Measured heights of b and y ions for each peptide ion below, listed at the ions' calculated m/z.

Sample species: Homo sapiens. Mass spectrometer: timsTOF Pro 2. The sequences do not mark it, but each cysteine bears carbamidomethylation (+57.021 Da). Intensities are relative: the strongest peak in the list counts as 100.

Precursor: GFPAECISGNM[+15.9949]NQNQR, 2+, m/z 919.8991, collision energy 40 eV
417.220 : 100.0 <y3>
502.230 : 78.5 <b5>
545.279 : 94.3 <y4>
659.322 : 81.6 <y5>
920.400 : 85.4 <y7>

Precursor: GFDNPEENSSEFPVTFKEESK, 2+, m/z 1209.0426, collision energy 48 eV
531.220 : 69.6 <b5>
767.393 : 71.8 <y6>
789.305 : 44.8 <b7>
868.441 : 5.5 <y7>
903.348 : 100.0 <b8>
967.509 : 75.1 <y8>
1353.523 : 42.0 <b12>
1427.705 : 86.7 <y12>
1628.780 : 32.6 <y14>

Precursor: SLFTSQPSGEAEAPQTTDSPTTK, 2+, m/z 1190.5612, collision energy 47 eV
446.261 : 54.3 <y4>
449.239 : 63.8 <b4>
533.293 : 43.3 <y5>
536.271 : 62.2 <b5>
648.320 : 89.0 <y6>
664.330 : 66.2 <b6>
749.368 : 63.0 <y7>
761.383 : 54.3 <b7>
850.415 : 100.0 <y8>
1075.527 : 94.5 <y10>
1105.516 : 82.7 <b11>
1146.564 : 47.2 <y11>
1275.606 : 72.5 <y12>
1305.596 : 98.4 <b13>

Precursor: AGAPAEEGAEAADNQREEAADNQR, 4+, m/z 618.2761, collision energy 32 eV
368.193 : 66.7 <b5>
417.220 : 33.2 <y3>
497.235 : 30.8 <b6>
532.247 : 36.9 <y4>
603.284 : 48.8 <y5>
626.278 : 32.0 <b7>
683.299 : 29.0 <b8>
723.322 : 100.0 <y12++>
754.337 : 34.4 <b9>
758.840 : 41.5 <y13++>
794.359 : 40.8 <y14++>
803.364 : 29.6 <y7>
858.880 : 11.6 <y15++>
883.379 : 22.3 <b10>
987.431 : 17.4 <y18++>

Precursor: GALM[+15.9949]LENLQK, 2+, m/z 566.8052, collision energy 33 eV
242.150 : 97.3 <b3>
275.171 : 63.7 <y2>
388.255 : 94.5 <y3>
502.298 : 56.6 <y4>
631.312 : 67.6 <b6>
631.341 : 95.1 <y5>
744.425 : 66.5 <y6>
891.460 : 100.0 <y7>

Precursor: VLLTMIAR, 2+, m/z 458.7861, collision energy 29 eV
213.160 : 41.4 <b2>
490.281 : 37.4 <y4>
591.328 : 46.0 <y5>
704.412 : 100.0 <y6>
742.453 : 15.2 <b7>
817.496 : 59.1 <y7>